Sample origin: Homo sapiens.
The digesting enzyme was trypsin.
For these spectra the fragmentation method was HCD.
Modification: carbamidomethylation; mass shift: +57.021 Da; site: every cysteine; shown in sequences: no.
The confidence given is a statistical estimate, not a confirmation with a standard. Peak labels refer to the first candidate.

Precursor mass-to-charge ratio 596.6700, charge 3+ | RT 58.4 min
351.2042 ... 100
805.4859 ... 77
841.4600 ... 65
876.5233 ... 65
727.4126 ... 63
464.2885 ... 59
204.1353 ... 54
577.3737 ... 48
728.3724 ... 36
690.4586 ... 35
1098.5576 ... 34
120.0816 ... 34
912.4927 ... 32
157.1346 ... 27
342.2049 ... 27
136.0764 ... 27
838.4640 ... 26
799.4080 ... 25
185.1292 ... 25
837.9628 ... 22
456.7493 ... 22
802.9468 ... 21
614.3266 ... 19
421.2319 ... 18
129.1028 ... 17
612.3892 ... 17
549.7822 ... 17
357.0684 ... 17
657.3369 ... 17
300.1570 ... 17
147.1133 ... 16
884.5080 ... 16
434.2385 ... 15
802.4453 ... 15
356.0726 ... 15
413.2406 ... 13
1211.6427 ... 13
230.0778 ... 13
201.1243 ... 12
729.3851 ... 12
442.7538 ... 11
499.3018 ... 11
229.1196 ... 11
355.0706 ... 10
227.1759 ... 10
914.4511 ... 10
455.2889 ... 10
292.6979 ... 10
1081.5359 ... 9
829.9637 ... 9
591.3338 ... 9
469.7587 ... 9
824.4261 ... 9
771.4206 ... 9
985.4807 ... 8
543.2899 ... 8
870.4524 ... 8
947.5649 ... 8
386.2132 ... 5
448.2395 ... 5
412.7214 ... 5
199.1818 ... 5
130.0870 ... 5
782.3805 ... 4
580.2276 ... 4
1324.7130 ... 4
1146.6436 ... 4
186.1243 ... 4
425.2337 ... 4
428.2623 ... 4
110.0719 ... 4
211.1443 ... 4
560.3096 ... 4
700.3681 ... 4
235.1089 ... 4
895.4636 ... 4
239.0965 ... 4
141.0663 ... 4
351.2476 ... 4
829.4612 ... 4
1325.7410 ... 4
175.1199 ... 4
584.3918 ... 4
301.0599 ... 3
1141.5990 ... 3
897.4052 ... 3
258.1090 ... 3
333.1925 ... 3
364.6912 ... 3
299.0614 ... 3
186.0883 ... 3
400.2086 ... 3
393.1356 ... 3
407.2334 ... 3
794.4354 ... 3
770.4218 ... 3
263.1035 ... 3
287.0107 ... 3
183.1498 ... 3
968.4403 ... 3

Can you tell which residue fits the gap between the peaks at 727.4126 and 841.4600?
gap=114.0474; residue=asparagine (N); residue mass=114.0429

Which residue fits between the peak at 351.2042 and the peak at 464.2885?
The peaks are 113.0843 apart, matching leucine or isoleucine (L/I) with residue mass 113.0841.

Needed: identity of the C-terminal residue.
It is lysine (K).

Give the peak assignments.
  147.1133 y1 +K
  204.1353 y2 +G
  351.2042 y3 +F
  464.2885 y4 +I
  577.3737 y5 +L
  690.4586 y6 +L
  805.4859 y7 +D
  876.5233 y8 +A
  947.5649 y9 +A
  802.4453 y15²⁺
  837.9628 y16²⁺ +A
  185.1292 b2 +IA
  428.2623 b4 +SR
  499.3018 b5 +A
  612.3892 b6 +I
  727.4126 b7 +D
  841.4600 b8 +N
  421.2319 b8²⁺
  912.4927 b9 +A
  456.7493 b9²⁺
  1098.5576 b11 +AD
  549.7822 b11²⁺
  1211.6427 b12 +L
  129.1028 y1-H2O
  130.0870 y1-NH3
  186.1243 y2-H2O
  333.1925 y3-H2O
  824.4261 b8-NH3
  412.7214 b8-NH3²⁺
  895.4636 b9-NH3
  448.2395 b9-NH3²⁺
  1081.5359 b11-NH3
  157.1346 a2
  584.3918 a6
  186.0883 internal NA
  199.1818 internal LL-CO
  201.1243 internal ID-CO
  227.1759 internal LL
  229.1196 internal ID
  230.0778 internal DN
  258.1090 internal AAD
  300.1570 internal AID
  342.2049 internal DLL
  386.2132 internal ASRA
  413.2406 internal ADLL
  455.2889 internal DLLI
  120.0816 immonium F
  802.9468 y15²⁺ M+1
  838.4640 y16²⁺ M+1

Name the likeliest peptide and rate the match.
#1 IASRAIDNAADLLIFGK (confidence 0.90)

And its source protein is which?
Sorting nexin-8 (SNX8, Q9Y5X2), residues 242 to 258.

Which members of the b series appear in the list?
b2, b4, b5, b6, b7, b8, b9, b11 and b12.

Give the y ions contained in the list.
y1, y2, y3, y4, y5, y6, y7, y8, y9, y15 and y16.